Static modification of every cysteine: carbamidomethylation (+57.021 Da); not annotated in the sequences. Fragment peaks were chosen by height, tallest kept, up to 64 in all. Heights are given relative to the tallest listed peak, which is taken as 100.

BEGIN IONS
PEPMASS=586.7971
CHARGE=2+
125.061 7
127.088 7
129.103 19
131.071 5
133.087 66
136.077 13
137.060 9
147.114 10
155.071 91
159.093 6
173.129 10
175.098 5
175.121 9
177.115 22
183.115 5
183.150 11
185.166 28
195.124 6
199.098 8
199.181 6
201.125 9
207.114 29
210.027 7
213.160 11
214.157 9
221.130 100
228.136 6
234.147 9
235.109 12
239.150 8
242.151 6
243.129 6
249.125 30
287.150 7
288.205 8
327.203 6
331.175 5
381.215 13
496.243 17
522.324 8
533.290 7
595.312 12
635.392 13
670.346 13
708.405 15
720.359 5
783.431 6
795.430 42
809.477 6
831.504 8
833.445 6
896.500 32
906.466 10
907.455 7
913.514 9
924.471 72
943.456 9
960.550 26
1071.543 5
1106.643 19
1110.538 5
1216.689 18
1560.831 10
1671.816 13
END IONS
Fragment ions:
y1 +K: 147.114
y2 +S: 234.147
y3 +F: 381.215
y4 +D: 496.243
y5 +V: 595.312
y6 +L: 708.405
y7 +S: 795.430
y8 +E: 924.471
y9 +F: 1071.543
b2 +TF: 249.125
y1-H2O: 129.103
y8-H2O: 906.466
y8-NH3: 907.455
a2: 221.130
Sequences that fit: {"TFESLVDFSK": "99%"}
Molecular formula: C54H81N11O18
Calculated monoisotopic mass: 1171.5761 Da
Intensity explained: 36%
Bonds covered: 9 of 9
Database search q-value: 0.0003
Source protein: Hydroxyacyl-coenzyme A dehydrogenase, mitochondrial (HADH, Q16836)
Location: 193-202
Measured neutral mass: 1171.580 Da

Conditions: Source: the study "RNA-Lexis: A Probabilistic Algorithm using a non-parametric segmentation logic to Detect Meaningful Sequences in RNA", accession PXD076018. Origin (species): Homo sapiens. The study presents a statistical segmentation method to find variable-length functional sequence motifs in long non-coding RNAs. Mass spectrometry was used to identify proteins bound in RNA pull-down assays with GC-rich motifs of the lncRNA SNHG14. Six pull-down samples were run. Protein digestion was performed with trypsin. The mass spectrometer used for acquisition was Orbitrap Exploris 480. Multiply charged fragments may be listed at their singly charged m/z, since the data were charge-deconvoluted.